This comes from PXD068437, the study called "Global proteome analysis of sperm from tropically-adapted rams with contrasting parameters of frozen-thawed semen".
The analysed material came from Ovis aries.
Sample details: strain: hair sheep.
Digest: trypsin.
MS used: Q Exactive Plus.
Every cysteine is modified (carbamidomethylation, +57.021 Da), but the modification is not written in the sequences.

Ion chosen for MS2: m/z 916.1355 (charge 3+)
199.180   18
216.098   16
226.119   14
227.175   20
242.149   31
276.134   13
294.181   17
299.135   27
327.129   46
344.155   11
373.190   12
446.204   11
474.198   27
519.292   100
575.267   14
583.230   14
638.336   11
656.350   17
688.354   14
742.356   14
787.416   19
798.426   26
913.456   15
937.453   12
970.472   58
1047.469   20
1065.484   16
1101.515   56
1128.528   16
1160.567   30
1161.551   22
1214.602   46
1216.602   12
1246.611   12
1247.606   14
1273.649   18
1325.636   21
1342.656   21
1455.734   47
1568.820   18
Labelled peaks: y2 +FK at 294.181; y4 +PQ at 519.292; y5 +H at 656.350; y7 +AA at 798.426; y8 +D at 913.456; y9 +G at 970.472; y10 +M at 1101.515; y11 +L at 1214.602; y12 +Q at 1342.656; y13 +L at 1455.734; y14 +I at 1568.820; b2 +QS at 216.098; b4 +GA at 344.155; b11 at 1065.484; y12-NH3 at 1325.636; b4-NH3 at 327.129; b5-NH3 at 474.198; b11-H2O at 1047.469; b12-H2O at 1160.567; b12-NH3 at 1161.551; b13-H2O at 1273.649; internal LI-CO at 199.180; internal PQ at 226.119; internal LI at 227.175; internal LQ at 242.149; internal QF at 276.134; internal QLM at 373.190
Best candidate: QSGAFLSTSEGLILQLMGDAAHPQFK [0.99]
Mods: none; Mass error: +1.8 ppm; Backbone bonds with an ion: 14 of 25; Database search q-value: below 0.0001; Neutral mass: 2745.385 Da